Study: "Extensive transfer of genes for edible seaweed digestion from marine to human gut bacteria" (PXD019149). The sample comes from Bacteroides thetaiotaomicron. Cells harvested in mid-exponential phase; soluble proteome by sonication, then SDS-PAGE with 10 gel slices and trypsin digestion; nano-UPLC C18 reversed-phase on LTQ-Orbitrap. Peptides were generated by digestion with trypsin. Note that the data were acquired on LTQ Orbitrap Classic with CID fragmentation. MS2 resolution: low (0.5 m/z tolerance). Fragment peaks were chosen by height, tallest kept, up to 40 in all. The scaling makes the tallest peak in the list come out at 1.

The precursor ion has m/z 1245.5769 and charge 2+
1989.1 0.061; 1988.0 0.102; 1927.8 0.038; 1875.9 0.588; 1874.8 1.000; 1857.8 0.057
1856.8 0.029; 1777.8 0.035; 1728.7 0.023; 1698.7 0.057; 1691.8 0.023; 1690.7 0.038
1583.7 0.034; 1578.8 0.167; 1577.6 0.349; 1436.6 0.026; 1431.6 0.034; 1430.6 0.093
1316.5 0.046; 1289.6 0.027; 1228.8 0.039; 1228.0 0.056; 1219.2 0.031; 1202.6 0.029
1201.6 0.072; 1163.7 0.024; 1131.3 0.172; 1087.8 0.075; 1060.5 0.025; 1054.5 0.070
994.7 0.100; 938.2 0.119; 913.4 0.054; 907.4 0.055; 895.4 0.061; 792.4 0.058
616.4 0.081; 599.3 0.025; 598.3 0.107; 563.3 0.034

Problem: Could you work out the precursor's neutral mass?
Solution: 2489.139 Da, the result of (m/z minus 1.00728) times 2.

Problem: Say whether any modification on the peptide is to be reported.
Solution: No modifications to list.

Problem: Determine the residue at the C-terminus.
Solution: Lysine, K.

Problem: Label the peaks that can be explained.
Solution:
ion	m/z
y4+	563.3
y6+ +ND	792.4
y7+ +D	907.4
y8+ +F	1054.5
y9+ +F	1201.6
y10+ +D	1316.5
y11+ +N	1430.6
y12+ +F	1577.6
y13+ +I	1690.7
y14+ +S	1777.8
y15+ +P	1874.8
y15++	938.2
y16+ +L	1988.0
y16++	994.7
y17++ +W	1087.8
y18++ +S	1131.3
b5+	616.4
b8+ +PSI	913.4
b9+ +F	1060.5
b11+ +ND	1289.6
b12+ +F	1436.6
b13+ +F	1583.7
b14+ +D	1698.7
b16+ +ND	1927.8
y15-H2O+	1856.8
y15-NH3+	1857.8
b5-H2O+	598.3
b8-H2O+	895.4
y9+ 13C	1202.6
y11+ 13C	1431.6
y12+ 13C	1578.8
y13+ 13C	1691.8
y15+ 13C	1875.9
y16+ 13C	1989.1

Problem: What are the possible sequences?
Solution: TQSWLPSIFNDFFDNDWMVK
P(correct): 99%

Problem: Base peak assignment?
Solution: m/z 1874.8 = y15+; the last 15 residues (PSIFNDFFDNDWMVK), charge 1+.

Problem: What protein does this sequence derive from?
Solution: Heat shock protein Hsp20 (ERS852557_02001, A0A174RZ40), residues 7 to 26 (shared; other genes: 1).